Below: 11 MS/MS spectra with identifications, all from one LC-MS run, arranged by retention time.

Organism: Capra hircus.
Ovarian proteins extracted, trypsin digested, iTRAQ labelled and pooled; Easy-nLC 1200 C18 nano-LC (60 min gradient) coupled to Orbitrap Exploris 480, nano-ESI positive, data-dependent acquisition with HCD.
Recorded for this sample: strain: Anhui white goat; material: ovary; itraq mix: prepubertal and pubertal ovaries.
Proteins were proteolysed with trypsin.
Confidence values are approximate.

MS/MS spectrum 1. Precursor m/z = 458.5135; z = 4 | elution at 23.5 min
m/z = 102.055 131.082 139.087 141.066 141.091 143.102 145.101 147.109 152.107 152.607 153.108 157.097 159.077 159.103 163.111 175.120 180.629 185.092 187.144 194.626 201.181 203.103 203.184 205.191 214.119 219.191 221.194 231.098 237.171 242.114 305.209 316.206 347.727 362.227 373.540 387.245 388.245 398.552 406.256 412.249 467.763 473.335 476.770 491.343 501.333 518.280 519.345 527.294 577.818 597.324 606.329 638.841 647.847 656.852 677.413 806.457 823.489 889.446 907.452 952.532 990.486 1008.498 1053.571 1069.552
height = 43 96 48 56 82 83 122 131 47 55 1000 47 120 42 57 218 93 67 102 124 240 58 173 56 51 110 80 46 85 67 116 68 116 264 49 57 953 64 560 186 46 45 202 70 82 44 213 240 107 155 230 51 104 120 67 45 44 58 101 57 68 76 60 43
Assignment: (itraq8)-TLTGTTEESK(itraq8)R
Chance of being right: 99%
Chemical formula: C63[13C]14H135N21[15N]2O27 | Calculated monoisotopic mass: 1830.0308 Da | Mass error: -3.2 ppm | Bonds covered: 9 of 10 | Neutral mass: 1830.025 Da
Peak annotations: 406.256 -> b1; 527.294 -> y6++; 606.329 -> y8++; 175.120 -> y1; 519.345 -> b2; 476.770 -> y5++; 412.249 -> y4++; 597.324 -> y8-H2O++; 656.852 -> y9++; 347.727 -> y3++; 577.818 -> y7++; 647.847 -> y9-H2O++; 501.333 -> b2-H2O; 491.343 -> a2; 677.413 -> b4; 1053.571 -> y6; 952.532 -> y5; 467.763 -> y5-H2O++; 806.457 -> y4-NH3; 823.489 -> y4; 102.055 -> immonium E

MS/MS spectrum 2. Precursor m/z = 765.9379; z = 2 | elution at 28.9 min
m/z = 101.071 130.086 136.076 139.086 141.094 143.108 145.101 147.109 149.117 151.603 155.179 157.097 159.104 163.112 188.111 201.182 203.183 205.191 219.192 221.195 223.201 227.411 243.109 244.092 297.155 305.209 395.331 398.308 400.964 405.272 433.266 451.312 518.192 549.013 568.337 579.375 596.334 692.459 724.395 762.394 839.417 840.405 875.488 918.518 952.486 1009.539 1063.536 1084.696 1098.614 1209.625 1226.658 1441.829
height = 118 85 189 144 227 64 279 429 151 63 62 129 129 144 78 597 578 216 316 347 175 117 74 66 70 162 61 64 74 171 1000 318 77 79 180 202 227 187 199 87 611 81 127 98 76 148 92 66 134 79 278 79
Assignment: (itraq8)-QYQDLGAK(itraq8)
Chance of being right: 99%
Chemical formula: C54[13C]14H111N17[15N]2O20 | Calculated monoisotopic mass: 1529.8663 Da | Mass error: -3.3 ppm | Bonds covered: 7 of 7 | Neutral mass: 1529.861 Da
Peak annotations: 433.266 -> b1; 839.417 -> b4; 451.312 -> y1; 596.334 -> b2; 579.375 -> y3; 724.395 -> b3; 136.076 -> immonium Y; 692.459 -> y4; 568.337 -> a2; 405.272 -> a1; 1009.539 -> b6; 1098.614 -> y7; 101.071 -> immonium Q; 918.518 -> y6-NH3; 1063.536 -> b7-NH3; 952.486 -> b5

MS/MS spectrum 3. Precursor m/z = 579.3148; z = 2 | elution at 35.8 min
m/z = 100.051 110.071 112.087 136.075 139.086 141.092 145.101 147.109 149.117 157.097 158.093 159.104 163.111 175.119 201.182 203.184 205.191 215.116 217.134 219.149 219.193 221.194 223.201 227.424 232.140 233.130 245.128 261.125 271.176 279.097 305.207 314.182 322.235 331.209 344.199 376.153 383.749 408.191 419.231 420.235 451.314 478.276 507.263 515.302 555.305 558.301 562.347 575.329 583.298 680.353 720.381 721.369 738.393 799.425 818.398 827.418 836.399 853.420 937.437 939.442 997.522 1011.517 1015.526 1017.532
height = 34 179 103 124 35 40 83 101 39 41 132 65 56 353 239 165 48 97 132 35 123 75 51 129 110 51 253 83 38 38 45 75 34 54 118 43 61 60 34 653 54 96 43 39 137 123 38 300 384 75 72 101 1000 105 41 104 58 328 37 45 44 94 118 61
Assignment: (itraq8)-DYPFVGR
Chance of being right: 99%
Chemical formula: C47[13C]7H80N13[15N]O14 | Calculated monoisotopic mass: 1156.6184 Da | Mass error: -2.9 ppm | Bonds covered: 6 of 6 | Neutral mass: 1156.615 Da
Peak annotations: 738.393 -> y6; 420.235 -> b1; 583.298 -> b2; 175.119 -> y1; 575.329 -> y5; 245.128 -> int PF; 555.305 -> a2; 158.093 -> y1-NH3; 217.134 -> int PF-CO; 136.075 -> immonium Y; 558.301 -> y5-NH3; 344.199 -> int PFV; 232.140 -> y2; 799.425 -> a4; 827.418 -> b4; 112.087 -> immonium R-NH3; 721.369 -> y6-NH3; 215.116 -> y2-NH3; 478.276 -> y4; 261.125 -> int YP; 680.353 -> b3; 314.182 -> y3-NH3; 408.191 -> int YPF; 331.209 -> y3; 233.130 -> int YP-CO; 507.263 -> int YPFV; 157.097 -> int VG

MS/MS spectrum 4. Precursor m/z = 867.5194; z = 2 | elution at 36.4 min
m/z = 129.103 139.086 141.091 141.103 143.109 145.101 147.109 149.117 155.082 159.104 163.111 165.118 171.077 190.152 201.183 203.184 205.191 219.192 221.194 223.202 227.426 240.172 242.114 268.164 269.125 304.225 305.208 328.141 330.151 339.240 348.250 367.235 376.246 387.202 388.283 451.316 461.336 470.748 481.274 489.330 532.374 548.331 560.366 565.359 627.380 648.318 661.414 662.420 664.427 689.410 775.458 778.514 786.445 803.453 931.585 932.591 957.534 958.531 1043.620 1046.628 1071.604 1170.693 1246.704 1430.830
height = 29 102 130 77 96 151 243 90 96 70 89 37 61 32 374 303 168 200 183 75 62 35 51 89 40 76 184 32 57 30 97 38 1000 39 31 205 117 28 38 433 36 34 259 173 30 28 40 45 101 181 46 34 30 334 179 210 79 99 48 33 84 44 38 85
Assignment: (itraq8)-ALAENPGLVNK(itraq8)
Chance of being right: 99%
Chemical formula: C63[13C]14H132N20[15N]2O22 | Calculated monoisotopic mass: 1733.0297 Da | Mass error: -3.1 ppm | Bonds covered: 9 of 10 | Neutral mass: 1733.024 Da
Peak annotations: 376.246 -> b1; 489.330 -> b2; 803.453 -> b5; 560.366 -> b3; 932.591 -> y6 isotope; 451.316 -> y1; 689.410 -> b4; 931.585 -> y6; 565.359 -> y2; 461.336 -> a2; 664.427 -> y3; 348.250 -> a1; 155.082 -> int PG; 268.164 -> int PGL; 957.534 -> b7; 775.458 -> a5; 661.414 -> a4; 269.125 -> int NPG; 367.235 -> int PGLV; 481.274 -> int PGLVN; 532.374 -> a3; 548.331 -> y2-NH3

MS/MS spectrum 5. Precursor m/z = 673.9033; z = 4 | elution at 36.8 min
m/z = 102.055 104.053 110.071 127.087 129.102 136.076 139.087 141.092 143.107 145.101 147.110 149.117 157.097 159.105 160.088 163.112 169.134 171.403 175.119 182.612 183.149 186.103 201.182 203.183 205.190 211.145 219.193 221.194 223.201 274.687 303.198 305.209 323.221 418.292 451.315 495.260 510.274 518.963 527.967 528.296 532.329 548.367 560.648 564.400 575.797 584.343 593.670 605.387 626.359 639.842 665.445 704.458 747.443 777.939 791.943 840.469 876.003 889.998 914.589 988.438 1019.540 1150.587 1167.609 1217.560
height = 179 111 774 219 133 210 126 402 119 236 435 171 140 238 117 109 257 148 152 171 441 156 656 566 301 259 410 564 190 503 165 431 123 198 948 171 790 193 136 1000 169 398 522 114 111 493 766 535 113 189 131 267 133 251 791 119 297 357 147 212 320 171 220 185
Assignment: (itraq8)-LRNESDMK(itraq8)PVPIVGPK(itraq8)
Chance of being right: 99%
Chemical formula: C99[13C]21H206N31[15N]3O32S | Calculated monoisotopic mass: 2691.5874 Da | Mass error: -1.2 ppm | Bonds covered: 10 of 15 | Neutral mass: 2691.584 Da
Peak annotations: 528.296 -> b8+++; 451.315 -> y1; 791.943 -> b8++; 510.274 -> b6++; 593.670 -> b10+++; 605.387 -> y3; 560.648 -> b9+++; 274.687 -> y2++; 183.149 -> int PI-CO; 305.209 -> cleaved tag; 548.367 -> y2; 889.998 -> b10++; 1019.540 -> b6; 704.458 -> y4; 211.145 -> int PI; 418.292 -> b1; 102.055 -> immonium E; 1150.587 -> b7; 303.198 -> y3++; 914.589 -> y6; 157.097 -> int VG; 129.102 -> int VG-CO; 840.469 -> b9++; 104.053 -> immonium M; 575.797 -> b7++

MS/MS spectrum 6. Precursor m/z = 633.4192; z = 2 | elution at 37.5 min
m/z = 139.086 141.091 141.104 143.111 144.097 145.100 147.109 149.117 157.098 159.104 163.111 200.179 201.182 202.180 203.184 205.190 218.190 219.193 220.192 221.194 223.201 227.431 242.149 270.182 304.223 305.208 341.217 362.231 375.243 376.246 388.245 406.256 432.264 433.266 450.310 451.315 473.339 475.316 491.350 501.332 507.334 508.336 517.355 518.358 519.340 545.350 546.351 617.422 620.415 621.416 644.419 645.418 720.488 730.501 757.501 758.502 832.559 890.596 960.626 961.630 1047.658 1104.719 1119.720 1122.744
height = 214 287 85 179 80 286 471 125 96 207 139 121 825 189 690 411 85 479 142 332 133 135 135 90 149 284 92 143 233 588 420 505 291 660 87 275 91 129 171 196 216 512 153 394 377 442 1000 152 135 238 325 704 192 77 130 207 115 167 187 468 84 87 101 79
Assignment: (itraq8)-AGLVIGK(itraq8)
Chance of being right: 99%
Chemical formula: C44[13C]14H104N14[15N]2O14 | Calculated monoisotopic mass: 1264.8328 Da | Mass error: -7.1 ppm | Bonds covered: 6 of 6 | Neutral mass: 1264.824 Da
Peak annotations: 546.351 -> b3; 645.418 -> b4; 433.266 -> b2; 376.246 -> b1; 508.336 -> y2; 518.358 -> a3; 305.208 -> cleaved tag; 451.315 -> y1; 621.416 -> y3; 758.502 -> b5; 720.488 -> y4; 890.596 -> y6; 617.422 -> a4

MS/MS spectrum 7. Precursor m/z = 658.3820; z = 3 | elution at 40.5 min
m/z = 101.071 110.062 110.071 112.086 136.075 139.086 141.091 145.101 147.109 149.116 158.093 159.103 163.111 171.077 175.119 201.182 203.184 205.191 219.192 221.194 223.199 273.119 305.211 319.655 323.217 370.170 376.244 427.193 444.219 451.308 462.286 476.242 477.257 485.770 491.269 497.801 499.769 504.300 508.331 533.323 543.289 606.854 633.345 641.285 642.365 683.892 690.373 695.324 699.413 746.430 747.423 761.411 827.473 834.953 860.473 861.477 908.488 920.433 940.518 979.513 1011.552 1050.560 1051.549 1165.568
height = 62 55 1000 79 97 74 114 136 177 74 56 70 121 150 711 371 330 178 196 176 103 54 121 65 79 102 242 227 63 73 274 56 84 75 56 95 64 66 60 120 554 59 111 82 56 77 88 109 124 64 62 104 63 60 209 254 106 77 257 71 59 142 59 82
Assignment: (itraq8)-AK(itraq8)DAAFATLVSDR
Chance of being right: 99%
Chemical formula: C73[13C]14H145N23[15N]2O26 | Calculated monoisotopic mass: 1972.1203 Da | Mass error: +2.0 ppm | Bonds covered: 9 of 12 | Neutral mass: 1972.124 Da
Peak annotations: 175.119 -> y1; 462.286 -> b3++; 376.244 -> b1; 1050.560 -> y10; 305.211 -> cleaved tag; 533.323 -> b5++; 908.488 -> y8; 761.411 -> y7; 497.801 -> b4++; 690.373 -> y6; 1165.568 -> y11; 112.086 -> immonium R-NH3; 683.892 -> b8-H2O++; 979.513 -> y9; 606.854 -> b6++; 642.365 -> b7++; 158.093 -> y1-NH3; 476.242 -> y4; 273.119 -> y2-NH3

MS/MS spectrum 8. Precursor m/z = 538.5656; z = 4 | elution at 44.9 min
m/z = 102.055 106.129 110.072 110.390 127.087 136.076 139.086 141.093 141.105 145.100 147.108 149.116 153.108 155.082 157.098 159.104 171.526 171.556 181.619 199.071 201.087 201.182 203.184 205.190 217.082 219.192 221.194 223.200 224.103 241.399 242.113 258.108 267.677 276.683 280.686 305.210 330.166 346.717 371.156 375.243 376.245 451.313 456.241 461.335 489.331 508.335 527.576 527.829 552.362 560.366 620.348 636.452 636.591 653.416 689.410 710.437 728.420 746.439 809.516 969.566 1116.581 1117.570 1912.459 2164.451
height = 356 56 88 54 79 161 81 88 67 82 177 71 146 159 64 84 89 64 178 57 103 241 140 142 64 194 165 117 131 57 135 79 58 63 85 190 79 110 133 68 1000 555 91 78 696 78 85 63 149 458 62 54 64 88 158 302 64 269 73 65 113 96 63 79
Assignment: (itraq8)-AIAEGPGSELLVGTTK(itraq8)
Chance of being right: 99%
Chemical formula: C81[13C]14H163N23[15N]2O30 | Calculated monoisotopic mass: 2150.2408 Da | Mass error: -3.5 ppm | Bonds covered: 11 of 15 | Neutral mass: 2150.233 Da
Peak annotations: 376.245 -> b1; 489.331 -> b2; 451.313 -> y1; 560.366 -> b3; 102.055 -> immonium E; 710.437 -> y4; 746.439 -> b5; 305.210 -> cleaved tag; 155.082 -> int GP; 689.410 -> b4; 552.362 -> y2; 242.113 -> int PGS; 371.156 -> int PGSE; 224.103 -> int PGS-H2O; 1116.581 -> b9; 346.717 -> y4-H2O++; 201.087 -> int AE; 653.416 -> y3; 330.166 -> int SEL; 258.108 -> int AEG; 127.087 -> int GP-CO; 461.335 -> a2; 809.516 -> y5; 728.420 -> b5-H2O; 157.098 -> int VG; 217.082 -> int SE; 276.683 -> y2++; 267.677 -> y2-H2O++; 199.071 -> int SE-H2O

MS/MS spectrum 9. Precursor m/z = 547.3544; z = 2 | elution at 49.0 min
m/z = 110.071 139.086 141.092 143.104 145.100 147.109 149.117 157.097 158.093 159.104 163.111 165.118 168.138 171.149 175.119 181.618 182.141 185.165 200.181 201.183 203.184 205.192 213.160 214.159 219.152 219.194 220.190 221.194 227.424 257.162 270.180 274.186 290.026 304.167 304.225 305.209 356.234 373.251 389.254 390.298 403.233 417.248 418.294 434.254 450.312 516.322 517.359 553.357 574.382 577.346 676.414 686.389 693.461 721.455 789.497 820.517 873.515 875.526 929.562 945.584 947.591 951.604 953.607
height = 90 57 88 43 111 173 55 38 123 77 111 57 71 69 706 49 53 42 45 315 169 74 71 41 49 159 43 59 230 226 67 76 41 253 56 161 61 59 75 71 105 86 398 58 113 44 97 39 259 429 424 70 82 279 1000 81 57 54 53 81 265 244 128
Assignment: (itraq8)-LVGFVVR
Chance of being right: 99%
Chemical formula: C45[13C]7H88N13[15N]O11 | Calculated monoisotopic mass: 1092.6962 Da | Mass error: -1.8 ppm | Bonds covered: 6 of 6 | Protein: DCC-interacting protein 13-beta (APPL2, A0A8C2NK09) | Location: 597-603 | Neutral mass: 1092.694 Da
Peak annotations: 175.119 -> y1; 577.346 -> y5; 676.414 -> y6; 418.294 -> b1; 721.455 -> b4; 574.382 -> b3; 257.162 -> y2-NH3; 305.209 -> cleaved tag; 158.093 -> y1-NH3; 403.233 -> int VGFV; 517.359 -> b2; 820.517 -> b5; 274.186 -> y2; 390.298 -> a1; 356.234 -> y3-NH3; 373.251 -> y3

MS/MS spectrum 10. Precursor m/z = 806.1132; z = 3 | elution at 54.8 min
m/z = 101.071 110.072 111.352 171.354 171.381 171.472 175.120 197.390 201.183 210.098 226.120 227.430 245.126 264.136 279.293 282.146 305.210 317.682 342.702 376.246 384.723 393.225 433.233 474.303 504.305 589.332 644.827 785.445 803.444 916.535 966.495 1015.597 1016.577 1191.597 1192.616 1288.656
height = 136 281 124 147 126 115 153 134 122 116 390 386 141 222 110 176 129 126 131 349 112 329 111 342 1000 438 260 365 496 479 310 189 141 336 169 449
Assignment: (itraq8)-AQPTTLVLPPQYVDDVISR
Chance of being right: 99%
Chemical formula: C102[13C]7H178N27[15N]O33 | Calculated monoisotopic mass: 2415.3316 Da | Mass error: -5.7 ppm | Bonds covered: 11 of 18 | Neutral mass: 2415.318 Da
Peak annotations: 504.305 -> b2; 803.444 -> b5; 916.535 -> b6; 1288.656 -> y11; 589.332 -> y5; 226.120 -> int QP; 785.445 -> b5-H2O; 376.246 -> b1; 474.303 -> y4; 1191.597 -> y10; 966.495 -> y8; 644.827 -> y11++; 1015.597 -> b7; 175.120 -> y1; 245.126 -> y2-NH3; 101.071 -> immonium Q; 305.210 -> cleaved tag

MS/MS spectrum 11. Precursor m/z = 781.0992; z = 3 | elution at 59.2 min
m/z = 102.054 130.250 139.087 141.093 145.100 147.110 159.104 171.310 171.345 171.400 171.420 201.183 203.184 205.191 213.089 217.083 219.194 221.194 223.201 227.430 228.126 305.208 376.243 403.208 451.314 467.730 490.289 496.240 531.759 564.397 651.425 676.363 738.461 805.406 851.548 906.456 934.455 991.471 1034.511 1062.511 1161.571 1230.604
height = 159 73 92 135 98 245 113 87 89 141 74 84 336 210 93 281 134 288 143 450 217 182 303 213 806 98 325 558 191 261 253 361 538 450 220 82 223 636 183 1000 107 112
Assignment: (itraq8)-ANWEEGAVSELLSSLK(itraq8)
Chance of being right: 99%
Chemical formula: C90[13C]14H169N25[15N]2O33 | Calculated monoisotopic mass: 2340.2786 Da | Mass error: -1.2 ppm | Bonds covered: 13 of 15 | Protein: Apolipoprotein B (APOB, A0A452EWI1) | Location: 4101-4116 | Neutral mass: 2340.276 Da
Peak annotations: 1062.511 -> b7; 451.314 -> y1; 991.471 -> b6; 738.461 -> y4; 805.406 -> b4; 676.363 -> b3; 490.289 -> b2; 376.243 -> b1; 564.397 -> y2; 651.425 -> y3; 934.455 -> b5; 851.548 -> y5; 1034.511 -> a7; 305.208 -> cleaved tag; 102.054 -> immonium E; 1230.604 -> b9-H2O; 1161.571 -> b8; 906.456 -> a5